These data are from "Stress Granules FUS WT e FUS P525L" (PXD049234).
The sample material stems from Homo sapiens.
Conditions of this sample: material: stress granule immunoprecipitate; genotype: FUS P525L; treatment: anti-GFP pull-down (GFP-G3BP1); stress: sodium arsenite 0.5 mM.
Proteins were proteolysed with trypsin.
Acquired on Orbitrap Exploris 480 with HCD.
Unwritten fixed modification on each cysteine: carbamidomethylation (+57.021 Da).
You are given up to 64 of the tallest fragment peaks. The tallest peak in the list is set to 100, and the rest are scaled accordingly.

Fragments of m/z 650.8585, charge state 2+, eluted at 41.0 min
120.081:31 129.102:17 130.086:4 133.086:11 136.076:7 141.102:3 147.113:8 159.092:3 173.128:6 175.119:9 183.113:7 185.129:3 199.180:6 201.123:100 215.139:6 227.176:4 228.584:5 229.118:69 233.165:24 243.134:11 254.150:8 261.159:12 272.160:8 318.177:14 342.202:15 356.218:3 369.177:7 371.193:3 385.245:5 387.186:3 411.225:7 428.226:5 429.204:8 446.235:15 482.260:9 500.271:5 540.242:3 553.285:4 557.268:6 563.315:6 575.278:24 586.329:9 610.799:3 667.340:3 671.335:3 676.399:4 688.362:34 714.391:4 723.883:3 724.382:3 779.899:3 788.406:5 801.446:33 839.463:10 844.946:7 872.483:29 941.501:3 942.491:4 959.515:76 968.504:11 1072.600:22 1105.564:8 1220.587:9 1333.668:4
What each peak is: 147.113 y1 +K, 261.159 y2 +N, 318.177 y3 +G, 446.235 y4 +Q, 575.278 y5 +E, 688.362 y6 +L, 801.446 y7 +L, 872.483 y8 +A, 959.515 y9 +S, 1072.600 y10 +L, 229.118 b2 +DL, 342.202 b3 +L, 500.271 b5 +SA, 129.102 y1-H2O, 130.086 y1-NH3, 428.226 y4-H2O, 557.268 y5-H2O, 671.335 y6-NH3, 941.501 y9-H2O, 942.491 y9-NH3, 411.225 b4-H2O, 482.260 b5-H2O, 201.123 a2, 185.129 int(AL), 199.180 int(LL-CO), 215.139 int(LE-CO), 227.176 int(LL), 243.134 int(LE), 254.150 int(LSA-H2O), 272.160 int(LSA), 356.218 int(LLE), 371.193 int(LEQ), 385.245 int(LLSA)
ID: DLLSALLEQGNK - 99%
PTMs: none | Share of listed intensity explained: 72% | Bond coverage: 10 of 11 | From protein: C2 domain-containing protein 3 (C2CD3, Q4AC94) | Position in protein: 315-326 | Taxon: Homo sapiens
Another precursor seems to contribute: LFLELLDHEYLTSTVR (3+, m/z 650.35): 175.119 y1, 563.315 y5, 676.399 y6, 839.463 y7, 968.504 y8, 1105.564 y9, 1220.587 y10, 1333.668 y11